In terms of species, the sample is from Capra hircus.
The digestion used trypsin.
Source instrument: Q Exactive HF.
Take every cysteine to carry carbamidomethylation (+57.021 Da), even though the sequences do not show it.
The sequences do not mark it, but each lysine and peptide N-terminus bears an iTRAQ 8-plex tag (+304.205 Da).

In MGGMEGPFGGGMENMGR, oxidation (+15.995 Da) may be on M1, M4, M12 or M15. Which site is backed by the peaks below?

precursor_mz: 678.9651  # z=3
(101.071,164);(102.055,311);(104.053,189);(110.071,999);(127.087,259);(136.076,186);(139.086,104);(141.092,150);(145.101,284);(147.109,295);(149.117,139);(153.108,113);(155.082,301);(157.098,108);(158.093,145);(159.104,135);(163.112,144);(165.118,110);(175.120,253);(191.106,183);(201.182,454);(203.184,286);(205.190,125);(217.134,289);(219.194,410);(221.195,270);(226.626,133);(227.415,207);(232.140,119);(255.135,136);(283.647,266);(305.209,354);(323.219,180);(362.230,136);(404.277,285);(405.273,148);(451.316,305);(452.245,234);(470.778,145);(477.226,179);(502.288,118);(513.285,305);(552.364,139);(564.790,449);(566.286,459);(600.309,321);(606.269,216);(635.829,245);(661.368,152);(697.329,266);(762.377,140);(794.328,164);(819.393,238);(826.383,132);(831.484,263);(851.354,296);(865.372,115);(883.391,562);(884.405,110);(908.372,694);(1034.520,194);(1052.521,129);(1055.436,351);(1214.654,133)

The site turns out to be M1: M(+15.99)GGMEGPFGGGMENMGR. b1 at 452.245 and b3 at 566.286: consistent with M1, not with M4. ion(s): b3 at 566.286, b6 at 883.391 and y9 at 908.372 | fits: M1 | does not fit: M12. Ion evidence (b3 at 566.286, b6 at 883.391 and y9 at 908.372) fits M1, not M15.

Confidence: 99%
Ion assignments: 102.055 = imm(E) | 104.053 = imm(M) | 158.093 = y1-NH3 | 175.120 = y1 | 232.140 = y2 | 452.245 = b1 | 477.226 = y4 | 566.286 = b3 | 606.269 = y5 | 697.329 = b4 | 762.377 = b5-CH4SO | 794.328 = y7 | 819.393 = b6-CH4SO | 826.383 = b5 | 851.354 = y8 | 865.372 = b6-H2O | 883.391 = b6 | 908.372 = y9 | 1055.436 = y10